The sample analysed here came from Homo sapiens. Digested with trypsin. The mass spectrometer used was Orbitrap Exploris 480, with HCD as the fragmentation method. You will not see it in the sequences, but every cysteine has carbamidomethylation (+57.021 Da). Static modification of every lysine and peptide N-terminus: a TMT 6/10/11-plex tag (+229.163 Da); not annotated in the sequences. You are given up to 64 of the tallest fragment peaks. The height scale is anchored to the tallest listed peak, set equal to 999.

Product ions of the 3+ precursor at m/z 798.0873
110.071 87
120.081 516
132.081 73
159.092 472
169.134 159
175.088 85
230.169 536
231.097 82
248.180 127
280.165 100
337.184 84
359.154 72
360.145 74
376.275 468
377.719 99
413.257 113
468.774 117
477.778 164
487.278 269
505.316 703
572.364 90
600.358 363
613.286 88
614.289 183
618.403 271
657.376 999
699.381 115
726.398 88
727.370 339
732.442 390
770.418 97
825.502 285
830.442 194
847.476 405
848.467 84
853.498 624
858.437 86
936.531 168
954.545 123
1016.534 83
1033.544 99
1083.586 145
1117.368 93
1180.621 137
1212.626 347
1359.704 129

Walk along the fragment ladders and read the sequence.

The precursor is at m/z 798.0873, its charge is 3+, and its neutral mass is 2391.240 Da.

Series: y; read from: C-terminus; start: water plus a proton (19.018):
y1 376.275: +357.257 = K(+229.16)
y2 505.316: +129.041 = E
y3 618.403: +113.087 = L/I
y4 732.442: +114.039 = N
y5 847.476: +115.034 = D
y6 1033.544: +186.068 = W
y7 1180.621: +147.077 = F
How far from the last y ion to MH+? 1211.63 = an open gap

b ladder as read from the N-terminus, with a proton (1.007) as the base:
b2 487.278: +486.271 = a mass that would fit A + W, or E + Q, after taking off the terminal +229.16
b3 600.358: +113.080 = L/I
b4 657.376: +57.018 = G
b6 853.498: +196.122 = a mass that would fit P + V
b7 954.545: +101.047 = T
b8 1083.586: +129.041 = maybe E
b9 1212.626: +129.040 = E
b10 1359.704: +147.078 = F

Putting the steps together: <486.271>LG<196.122>T<129.041>EFWDNLEK. This is not a full sequence. Each L may be isoleucine.

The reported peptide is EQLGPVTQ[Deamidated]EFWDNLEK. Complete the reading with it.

[TMT6plex]-EQ accounts for the 486.271 gap (calc. 486.264).
PV accounts for the 196.122 gap (calc. 196.121).
Q[Deamidated] accounts for the 129.041 gap (calc. 129.043).
Its calculated mass is 2391.236 Da, and the precursor gives 2391.240.

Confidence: secure
Interpreted peaks: 120.081 Imm-F, 159.092 Imm-W, 230.169 intact tag, 231.097 internal TQ[Deamidated], 376.275 y1, 487.278 b2, 505.316 y2, 572.364 a3, 600.358 b3, 618.403 y3, 657.376 b4, 732.442 y4, 825.502 a6, 830.442 y5-17, 847.476 y5, 853.498 b6, 936.531 b7-18, 954.545 b7, 1016.534 y6-17, 1033.544 y6, 1083.586 b8, 1180.621 y7, 1212.626 b9, 1359.704 b10